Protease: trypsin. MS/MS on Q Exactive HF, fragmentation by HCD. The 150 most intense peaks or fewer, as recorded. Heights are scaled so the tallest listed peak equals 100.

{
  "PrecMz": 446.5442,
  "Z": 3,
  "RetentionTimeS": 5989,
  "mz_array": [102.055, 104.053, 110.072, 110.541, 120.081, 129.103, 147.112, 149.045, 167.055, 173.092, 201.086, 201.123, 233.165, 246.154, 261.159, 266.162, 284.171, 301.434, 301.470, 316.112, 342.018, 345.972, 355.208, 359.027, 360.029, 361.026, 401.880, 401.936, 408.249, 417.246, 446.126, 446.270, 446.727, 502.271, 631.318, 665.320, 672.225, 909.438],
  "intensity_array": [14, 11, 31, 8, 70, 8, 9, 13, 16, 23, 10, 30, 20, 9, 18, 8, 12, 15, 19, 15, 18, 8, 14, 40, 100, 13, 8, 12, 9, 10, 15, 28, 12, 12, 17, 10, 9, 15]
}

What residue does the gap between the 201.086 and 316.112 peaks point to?
Subtraction gives 115.026, which matches the residue mass of aspartate (D) (115.027).

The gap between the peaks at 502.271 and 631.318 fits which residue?
A residue mass of 129.043, that of glutamate (E), matches the observed gap of 129.047.

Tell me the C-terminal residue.
Lysine, written K.

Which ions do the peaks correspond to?
m/z 147.112: y1
m/z 284.171: y2
m/z 355.208: y3
m/z 502.271: y4
m/z 631.318: y5
m/z 201.086: b2
m/z 316.112: b3
m/z 129.103: y1-H2O
m/z 266.162: y2-H2O
m/z 173.092: a2
m/z 102.055: immonium E
m/z 104.053: immonium M
m/z 110.072: immonium H
m/z 120.081: immonium F

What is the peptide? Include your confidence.
AEDLFMEFAHK (prob. 0.99)

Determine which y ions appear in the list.
y1, y2, y3, y4 and y5.